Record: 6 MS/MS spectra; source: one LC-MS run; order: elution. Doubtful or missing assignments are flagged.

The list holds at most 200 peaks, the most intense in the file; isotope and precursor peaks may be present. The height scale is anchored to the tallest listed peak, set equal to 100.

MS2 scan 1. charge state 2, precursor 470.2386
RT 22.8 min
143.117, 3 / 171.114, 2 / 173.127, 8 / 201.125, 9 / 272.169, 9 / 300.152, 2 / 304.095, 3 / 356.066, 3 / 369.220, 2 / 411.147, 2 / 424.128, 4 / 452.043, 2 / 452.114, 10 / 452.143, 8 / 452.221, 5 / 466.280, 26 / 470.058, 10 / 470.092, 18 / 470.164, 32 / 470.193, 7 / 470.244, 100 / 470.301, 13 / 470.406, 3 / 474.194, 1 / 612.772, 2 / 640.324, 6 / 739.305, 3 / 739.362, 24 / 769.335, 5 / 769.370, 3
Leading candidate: AVEC[+71.0371]PPPR (prob. 90%)
Precursor neutral mass: 938.463 Da
Explained peaks: 466.280 y4 | 272.169 y2 | 640.324 y5 | 769.370 y6 | 143.117 a2 | 369.220 y3 | 300.152 b3 | 171.114 b2 | 474.194 b4

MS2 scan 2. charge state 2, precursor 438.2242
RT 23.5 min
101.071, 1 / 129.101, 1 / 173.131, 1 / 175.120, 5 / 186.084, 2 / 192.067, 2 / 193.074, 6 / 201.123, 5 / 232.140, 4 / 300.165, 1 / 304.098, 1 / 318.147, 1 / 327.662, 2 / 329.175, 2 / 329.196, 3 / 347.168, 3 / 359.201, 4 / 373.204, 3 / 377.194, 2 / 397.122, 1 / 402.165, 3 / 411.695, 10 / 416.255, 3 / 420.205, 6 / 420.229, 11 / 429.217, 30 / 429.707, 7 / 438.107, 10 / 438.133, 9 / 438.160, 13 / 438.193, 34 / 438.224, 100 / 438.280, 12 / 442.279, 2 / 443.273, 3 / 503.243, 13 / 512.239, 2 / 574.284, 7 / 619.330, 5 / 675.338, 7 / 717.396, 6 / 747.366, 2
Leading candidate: LSTAC[+71.0371]PGR (prob. 90%)
Precursor neutral mass: 874.434 Da
Explained peaks: 438.224 prec²⁺ | 429.217 prec-H2O²⁺ | 503.243 y4 | 574.284 y5 | 675.338 y6 | 429.707 prec-NH3²⁺ | 175.120 y1 | 201.123 b2 | 232.140 y2 | 373.204 b4 | 329.196 y3 | 173.131 a2

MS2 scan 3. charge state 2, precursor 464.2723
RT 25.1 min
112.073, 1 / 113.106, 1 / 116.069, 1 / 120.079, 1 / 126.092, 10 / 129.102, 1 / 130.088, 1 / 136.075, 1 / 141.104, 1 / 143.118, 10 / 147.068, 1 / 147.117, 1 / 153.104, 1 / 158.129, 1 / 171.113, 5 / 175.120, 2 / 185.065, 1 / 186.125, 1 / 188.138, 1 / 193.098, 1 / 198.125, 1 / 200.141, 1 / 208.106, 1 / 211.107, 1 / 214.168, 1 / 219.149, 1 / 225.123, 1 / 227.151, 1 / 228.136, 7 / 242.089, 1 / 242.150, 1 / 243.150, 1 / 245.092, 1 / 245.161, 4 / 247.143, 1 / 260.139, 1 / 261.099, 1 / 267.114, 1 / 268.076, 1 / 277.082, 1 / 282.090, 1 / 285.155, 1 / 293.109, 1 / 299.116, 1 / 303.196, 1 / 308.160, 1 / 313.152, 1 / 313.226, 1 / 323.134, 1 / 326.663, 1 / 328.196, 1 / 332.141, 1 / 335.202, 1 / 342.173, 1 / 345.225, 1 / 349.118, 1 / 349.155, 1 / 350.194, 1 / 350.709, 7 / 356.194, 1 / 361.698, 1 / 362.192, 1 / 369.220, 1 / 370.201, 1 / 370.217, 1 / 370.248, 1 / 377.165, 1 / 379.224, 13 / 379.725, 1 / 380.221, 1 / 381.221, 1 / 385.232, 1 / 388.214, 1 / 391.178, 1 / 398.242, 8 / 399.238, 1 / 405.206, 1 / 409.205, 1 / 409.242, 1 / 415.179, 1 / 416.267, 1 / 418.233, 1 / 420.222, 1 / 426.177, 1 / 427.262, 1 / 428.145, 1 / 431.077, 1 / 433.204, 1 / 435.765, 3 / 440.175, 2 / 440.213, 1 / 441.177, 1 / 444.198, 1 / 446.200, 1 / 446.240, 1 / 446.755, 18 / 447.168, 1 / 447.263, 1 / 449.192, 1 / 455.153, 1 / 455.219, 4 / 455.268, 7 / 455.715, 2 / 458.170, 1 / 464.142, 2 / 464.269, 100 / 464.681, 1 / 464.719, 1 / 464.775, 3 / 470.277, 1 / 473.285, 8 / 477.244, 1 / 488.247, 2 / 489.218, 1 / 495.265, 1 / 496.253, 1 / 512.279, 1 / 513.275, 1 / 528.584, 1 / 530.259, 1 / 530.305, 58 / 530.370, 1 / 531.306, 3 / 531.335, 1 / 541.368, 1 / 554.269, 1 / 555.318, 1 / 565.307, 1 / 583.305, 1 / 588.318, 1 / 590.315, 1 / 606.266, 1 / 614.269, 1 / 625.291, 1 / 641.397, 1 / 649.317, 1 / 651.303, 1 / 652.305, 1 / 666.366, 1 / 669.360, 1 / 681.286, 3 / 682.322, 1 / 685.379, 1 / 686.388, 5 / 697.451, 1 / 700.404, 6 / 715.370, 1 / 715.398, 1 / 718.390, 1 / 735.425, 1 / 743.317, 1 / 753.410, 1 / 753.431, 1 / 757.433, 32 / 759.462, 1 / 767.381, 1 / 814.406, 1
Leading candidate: no peptide assigned
Precursor neutral mass: 926.530 Da

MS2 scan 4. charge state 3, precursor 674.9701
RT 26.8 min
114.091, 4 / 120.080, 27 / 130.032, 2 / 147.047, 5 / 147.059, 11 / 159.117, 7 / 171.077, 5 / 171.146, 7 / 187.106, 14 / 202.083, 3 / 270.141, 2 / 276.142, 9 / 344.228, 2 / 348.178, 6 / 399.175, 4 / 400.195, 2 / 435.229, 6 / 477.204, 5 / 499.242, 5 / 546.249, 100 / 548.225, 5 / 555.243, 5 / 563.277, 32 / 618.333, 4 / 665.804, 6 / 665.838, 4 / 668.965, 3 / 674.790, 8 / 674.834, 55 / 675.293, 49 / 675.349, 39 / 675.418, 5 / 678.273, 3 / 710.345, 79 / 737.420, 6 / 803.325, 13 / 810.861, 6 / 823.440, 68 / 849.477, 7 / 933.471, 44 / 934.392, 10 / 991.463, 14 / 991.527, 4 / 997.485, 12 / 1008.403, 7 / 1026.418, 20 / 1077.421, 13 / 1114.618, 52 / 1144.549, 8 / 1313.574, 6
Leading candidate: SVTDC[+71.0371]TSNFC[+71.0371]LFQSNSK (prob. 90%)
Precursor neutral mass: 2021.888 Da
Explained peaks: 546.249 y5-NH3 | 710.345 y6 | 823.440 y7 | 563.277 y5 | 120.080 imm. F | 1026.418 b9 | 187.106 b2 | 997.485 y8 | 1144.549 y9 | 1008.403 b9-H2O | 810.861 y13²⁺ | 1313.574 b11 | 499.242 y8²⁺ | 202.083 internal-SN | 678.273 b6 | 668.965 prec-H2O³⁺ | 270.141 b3-H2O

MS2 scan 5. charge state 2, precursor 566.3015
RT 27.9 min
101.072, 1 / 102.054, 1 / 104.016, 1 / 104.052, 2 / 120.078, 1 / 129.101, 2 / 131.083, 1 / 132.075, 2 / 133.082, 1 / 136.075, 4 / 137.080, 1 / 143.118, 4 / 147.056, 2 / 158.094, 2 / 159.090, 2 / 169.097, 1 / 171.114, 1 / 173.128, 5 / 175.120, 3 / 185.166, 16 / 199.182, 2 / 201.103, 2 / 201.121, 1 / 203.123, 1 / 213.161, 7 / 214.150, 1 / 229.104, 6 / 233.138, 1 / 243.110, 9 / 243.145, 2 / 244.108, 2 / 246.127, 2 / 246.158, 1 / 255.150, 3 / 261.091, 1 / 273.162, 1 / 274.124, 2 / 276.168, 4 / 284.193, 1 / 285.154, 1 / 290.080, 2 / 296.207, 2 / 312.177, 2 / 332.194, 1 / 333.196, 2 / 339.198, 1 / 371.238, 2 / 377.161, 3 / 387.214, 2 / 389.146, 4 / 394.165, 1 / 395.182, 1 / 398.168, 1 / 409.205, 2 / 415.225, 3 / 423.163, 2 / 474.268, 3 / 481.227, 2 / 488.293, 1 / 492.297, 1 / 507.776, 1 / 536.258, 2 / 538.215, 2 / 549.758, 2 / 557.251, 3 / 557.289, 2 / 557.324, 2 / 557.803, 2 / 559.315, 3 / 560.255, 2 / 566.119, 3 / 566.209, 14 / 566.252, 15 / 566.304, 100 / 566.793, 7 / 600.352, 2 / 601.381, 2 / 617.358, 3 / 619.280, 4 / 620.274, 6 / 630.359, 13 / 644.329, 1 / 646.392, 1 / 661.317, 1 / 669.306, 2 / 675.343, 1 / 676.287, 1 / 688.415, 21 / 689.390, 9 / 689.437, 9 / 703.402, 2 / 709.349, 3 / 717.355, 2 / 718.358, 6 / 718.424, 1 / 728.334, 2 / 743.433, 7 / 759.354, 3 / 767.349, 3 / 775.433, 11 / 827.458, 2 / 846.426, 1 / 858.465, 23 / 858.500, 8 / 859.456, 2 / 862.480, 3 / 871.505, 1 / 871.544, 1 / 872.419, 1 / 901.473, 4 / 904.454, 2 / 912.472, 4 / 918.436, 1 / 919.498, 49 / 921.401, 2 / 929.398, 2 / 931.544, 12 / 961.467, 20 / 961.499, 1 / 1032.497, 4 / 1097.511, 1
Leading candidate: VC[+71.0371]DIAAELAR (prob. 90%)
Precursor neutral mass: 1130.588 Da
Explained peaks: 858.465 y8 | 630.359 y6 | 743.433 y7 | 389.146 b3 | 1032.497 y9 | 559.315 y5 | 175.120 y1 | 246.127 a2 | 274.124 b2 | 557.289 prec-H2O²⁺ | 158.094 y1-NH3 | 102.054 imm. E | 246.158 y2

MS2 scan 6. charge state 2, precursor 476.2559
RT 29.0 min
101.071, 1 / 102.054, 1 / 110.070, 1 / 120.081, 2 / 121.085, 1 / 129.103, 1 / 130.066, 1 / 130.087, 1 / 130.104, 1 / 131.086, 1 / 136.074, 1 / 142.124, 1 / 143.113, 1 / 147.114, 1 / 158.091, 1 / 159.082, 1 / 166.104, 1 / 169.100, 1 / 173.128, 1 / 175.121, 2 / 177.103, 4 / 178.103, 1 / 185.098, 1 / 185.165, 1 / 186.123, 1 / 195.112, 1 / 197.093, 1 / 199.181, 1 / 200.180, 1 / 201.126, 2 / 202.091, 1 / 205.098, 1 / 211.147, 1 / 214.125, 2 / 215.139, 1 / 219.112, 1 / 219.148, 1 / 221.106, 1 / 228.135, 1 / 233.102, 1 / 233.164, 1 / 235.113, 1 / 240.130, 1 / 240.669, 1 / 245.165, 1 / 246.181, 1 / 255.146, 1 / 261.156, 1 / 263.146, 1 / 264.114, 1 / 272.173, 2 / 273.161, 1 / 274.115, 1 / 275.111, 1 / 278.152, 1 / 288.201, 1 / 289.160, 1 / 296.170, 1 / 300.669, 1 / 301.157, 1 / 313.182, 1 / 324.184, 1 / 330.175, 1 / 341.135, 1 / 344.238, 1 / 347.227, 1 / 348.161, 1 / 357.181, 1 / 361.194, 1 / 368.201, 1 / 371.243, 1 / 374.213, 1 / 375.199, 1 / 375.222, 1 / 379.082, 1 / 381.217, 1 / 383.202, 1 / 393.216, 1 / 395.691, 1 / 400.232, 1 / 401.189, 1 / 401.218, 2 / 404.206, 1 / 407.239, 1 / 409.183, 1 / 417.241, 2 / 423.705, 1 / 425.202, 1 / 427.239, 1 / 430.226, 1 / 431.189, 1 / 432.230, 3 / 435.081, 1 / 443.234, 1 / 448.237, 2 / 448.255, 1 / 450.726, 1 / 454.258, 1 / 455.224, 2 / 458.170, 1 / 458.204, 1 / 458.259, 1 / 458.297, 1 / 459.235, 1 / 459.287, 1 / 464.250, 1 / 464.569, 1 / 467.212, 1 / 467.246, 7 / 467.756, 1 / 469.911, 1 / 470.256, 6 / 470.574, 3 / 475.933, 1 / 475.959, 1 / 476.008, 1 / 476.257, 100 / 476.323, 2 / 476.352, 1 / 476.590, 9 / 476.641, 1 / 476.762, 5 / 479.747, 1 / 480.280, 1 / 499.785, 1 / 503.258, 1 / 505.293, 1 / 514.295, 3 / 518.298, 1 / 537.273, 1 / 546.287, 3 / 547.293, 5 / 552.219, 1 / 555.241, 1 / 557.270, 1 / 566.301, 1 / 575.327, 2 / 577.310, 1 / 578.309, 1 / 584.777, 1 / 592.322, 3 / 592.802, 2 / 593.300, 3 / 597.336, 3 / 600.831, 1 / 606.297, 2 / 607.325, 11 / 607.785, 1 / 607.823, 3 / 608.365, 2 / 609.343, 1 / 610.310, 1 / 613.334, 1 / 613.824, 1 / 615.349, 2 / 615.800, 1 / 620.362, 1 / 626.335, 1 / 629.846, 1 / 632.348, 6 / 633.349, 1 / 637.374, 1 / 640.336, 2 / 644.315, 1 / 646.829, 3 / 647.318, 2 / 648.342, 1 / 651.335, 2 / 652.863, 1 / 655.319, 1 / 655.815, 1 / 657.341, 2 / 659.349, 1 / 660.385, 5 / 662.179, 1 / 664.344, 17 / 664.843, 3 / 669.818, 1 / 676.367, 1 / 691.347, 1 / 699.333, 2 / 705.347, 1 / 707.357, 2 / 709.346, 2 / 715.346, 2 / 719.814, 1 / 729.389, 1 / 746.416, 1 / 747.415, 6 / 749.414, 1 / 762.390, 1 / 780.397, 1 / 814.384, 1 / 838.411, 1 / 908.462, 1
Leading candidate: IFNTFGPR (prob. 35%)
Precursor neutral mass: 950.497 Da
Explained peaks: 467.246 prec-H2O²⁺ | 120.081 imm. F | 272.173 y2 | 606.297 b5-NH3 | 175.121 y1 | 691.347 y6 | 838.411 y7 | 261.156 b2 | 375.199 b3 | 233.164 a2 | 577.310 y5 | 121.085 imm. F iso1 | 289.160 y5²⁺ | 459.235 y4-NH3 | 578.309 y5 iso1 | 158.091 y1-NH3 | 255.146 y2-NH3

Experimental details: The origin of the sample is Homo sapiens. The study isolated anticancer peptides from a pepsin hydrolysate of germinated red bean protein and identified RB-8 (LIIPATSTKFL) as active against colorectal and cervical cancer cells. Shotgun proteomics compared CaCO2 and SiHa cells treated with RB-8 at its IC50 for 24 h against untreated cells, in triplicate. Cells lysed in 0.5% SDS, acetone-precipitated, reduced (DTT), alkylated (iodoacetamide), trypsin-digested in solution; nanoLC on Acclaim PepMap C18, 30 min 5–55% acetonitrile gradient, Bruker impact II Q-TOF, CaptiveSpray ESI, CID MS/MS. Sample conditions: strain: Caco-2 (colon adenocarcinoma); material: cells; treatment: untreated; time: 24 h; medium: DMEM with 10% fetal bovine serum; method: nanoLC-Q-TOF shotgun proteomics. The digestion used trypsin.